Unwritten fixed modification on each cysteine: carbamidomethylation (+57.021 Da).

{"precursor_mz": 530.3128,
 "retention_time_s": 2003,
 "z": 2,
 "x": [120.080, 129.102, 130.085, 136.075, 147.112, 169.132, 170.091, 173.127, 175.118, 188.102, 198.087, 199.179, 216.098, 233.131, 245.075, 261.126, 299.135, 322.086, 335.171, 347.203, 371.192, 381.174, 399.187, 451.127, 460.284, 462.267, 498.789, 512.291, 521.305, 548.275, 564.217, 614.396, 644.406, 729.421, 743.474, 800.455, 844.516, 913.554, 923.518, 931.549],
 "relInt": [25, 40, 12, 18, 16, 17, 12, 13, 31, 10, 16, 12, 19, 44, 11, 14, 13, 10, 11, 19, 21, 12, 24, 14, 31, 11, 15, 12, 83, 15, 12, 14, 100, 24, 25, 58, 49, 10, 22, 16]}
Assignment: QSTVLALTAR, probability 0.99
Modified residues: none
Chemical formula: C45H82N14O15
Calculated mass: 1058.6084 Da
Precursor mass error: +2.5 ppm
Share of listed intensity explained: 48%
Bonds covered: 7 of 9
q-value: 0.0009
Protein match: Transcription-associated protein 1 (trr-1, G5EEV2)
Protein positions: 770-779
Precursor neutral mass: 1058.611 Da
Order taken from the database: L5-A6, T8-A9
Annotated peaks: 644.406 is y6 | 521.305 is precursor-H2O^2 | 844.516 is y8 | 460.284 is y4 | 175.118 is y1 | 743.474 is y7 | 399.187 is b4-NH3 | 216.098 is b2 | 347.203 is y3 | 931.549 is y9 | 198.087 is b2-H2O | 299.135 is b3-H2O | 188.102 is a2 | 913.554 is y9-H2O

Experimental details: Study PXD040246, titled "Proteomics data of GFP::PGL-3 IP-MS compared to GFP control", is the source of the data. The specimen is from Caenorhabditis elegans. Sample conditions: material: embryos; treatment: heat stress (26 °C); extract: GFP-Trap immunoprecipitation. Protease for the digest: trypsin. The instrument was Orbitrap Exploris 480, and the fragmentation method was HCD.